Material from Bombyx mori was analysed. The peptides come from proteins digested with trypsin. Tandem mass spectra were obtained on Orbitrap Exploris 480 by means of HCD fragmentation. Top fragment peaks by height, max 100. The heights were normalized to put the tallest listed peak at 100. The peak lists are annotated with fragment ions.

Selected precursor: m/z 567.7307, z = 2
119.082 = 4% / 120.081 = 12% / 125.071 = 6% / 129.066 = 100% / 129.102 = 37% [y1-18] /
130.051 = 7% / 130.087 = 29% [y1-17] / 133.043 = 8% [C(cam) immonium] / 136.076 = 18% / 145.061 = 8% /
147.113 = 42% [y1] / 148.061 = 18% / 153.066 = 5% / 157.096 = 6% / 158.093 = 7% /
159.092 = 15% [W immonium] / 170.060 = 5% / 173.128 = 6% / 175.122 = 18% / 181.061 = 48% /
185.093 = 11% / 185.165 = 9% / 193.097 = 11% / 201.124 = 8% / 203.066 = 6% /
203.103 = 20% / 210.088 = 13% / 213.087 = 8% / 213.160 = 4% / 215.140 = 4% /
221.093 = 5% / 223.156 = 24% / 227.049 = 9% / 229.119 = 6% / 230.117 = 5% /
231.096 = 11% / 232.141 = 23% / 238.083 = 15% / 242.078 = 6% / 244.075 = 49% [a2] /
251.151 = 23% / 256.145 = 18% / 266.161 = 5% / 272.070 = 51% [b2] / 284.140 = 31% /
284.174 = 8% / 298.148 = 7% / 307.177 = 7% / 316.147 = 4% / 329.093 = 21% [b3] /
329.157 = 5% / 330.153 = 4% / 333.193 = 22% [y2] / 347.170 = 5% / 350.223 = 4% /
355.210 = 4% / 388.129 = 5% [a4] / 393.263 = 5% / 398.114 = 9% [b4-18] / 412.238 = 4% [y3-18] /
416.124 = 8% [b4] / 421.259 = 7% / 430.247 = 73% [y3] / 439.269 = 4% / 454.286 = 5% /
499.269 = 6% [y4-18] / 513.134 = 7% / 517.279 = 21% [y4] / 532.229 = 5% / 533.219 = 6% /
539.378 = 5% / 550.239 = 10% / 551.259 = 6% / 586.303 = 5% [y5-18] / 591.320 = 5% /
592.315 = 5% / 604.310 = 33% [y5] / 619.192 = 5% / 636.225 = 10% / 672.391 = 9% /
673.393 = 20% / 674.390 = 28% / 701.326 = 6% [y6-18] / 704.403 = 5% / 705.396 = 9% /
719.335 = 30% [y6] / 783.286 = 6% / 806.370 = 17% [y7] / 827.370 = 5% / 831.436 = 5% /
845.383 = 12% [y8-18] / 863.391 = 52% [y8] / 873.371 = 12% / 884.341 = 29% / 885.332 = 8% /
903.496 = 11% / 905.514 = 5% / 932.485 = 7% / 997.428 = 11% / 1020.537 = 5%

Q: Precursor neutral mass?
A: In daltons, 1133.447, from (m/z − 1.00728) × 2.

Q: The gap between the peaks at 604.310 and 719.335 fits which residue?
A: Measured gap 115.025 versus residue mass 115.027: a match to aspartate (D).

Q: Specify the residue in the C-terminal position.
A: That is lysine (K).

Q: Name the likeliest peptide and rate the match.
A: (-17.03)-QC(+57.02)GSDSSPWK
Probability correct: 0.99

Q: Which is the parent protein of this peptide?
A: Transferrin (692564, O97158), residues 541 to 550.

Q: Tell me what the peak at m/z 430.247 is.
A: m/z 430.247 is due to y3, that is, the last 3 residues (PWK), charge 1+.

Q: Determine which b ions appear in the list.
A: b2, b3 and b4.

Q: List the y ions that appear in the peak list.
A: y1, y2, y3, y4, y5, y6, y7 and y8.